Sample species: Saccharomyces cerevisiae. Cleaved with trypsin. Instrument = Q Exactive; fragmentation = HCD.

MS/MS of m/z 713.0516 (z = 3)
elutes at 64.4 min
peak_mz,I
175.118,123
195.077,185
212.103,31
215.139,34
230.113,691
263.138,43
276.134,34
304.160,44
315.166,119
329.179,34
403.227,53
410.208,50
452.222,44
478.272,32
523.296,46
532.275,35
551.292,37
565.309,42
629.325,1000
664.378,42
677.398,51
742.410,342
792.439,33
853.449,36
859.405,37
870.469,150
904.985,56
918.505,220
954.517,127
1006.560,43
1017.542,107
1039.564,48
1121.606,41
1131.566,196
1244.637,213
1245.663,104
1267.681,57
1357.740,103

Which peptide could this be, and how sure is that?
TQVSINHLLNFQLPEVER
Reliability: near certain, 99%

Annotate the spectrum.
175.118 -> y1, 212.103 -> b2-H2O, 230.113 -> b2, 276.134 -> internal FQ, 304.160 -> y2, 315.166 -> y5 2+, 329.179 -> b3, 403.227 -> y3, 452.222 -> internal SINH, 478.272 -> internal INHL, 532.275 -> y4, 629.325 -> y5, 742.410 -> y6, 853.449 -> y7-NH3, 870.469 -> y7, 904.985 -> y15 2+, 954.517 -> y16 2+, 1006.560 -> b9, 1017.542 -> y8, 1131.566 -> y9, 1267.681 -> b11, 1357.740 -> y11

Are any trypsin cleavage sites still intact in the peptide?
No missed sites.

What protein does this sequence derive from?
E3 ubiquitin-protein ligase MAG2 (MAG2, Q06436), residues 110 to 127.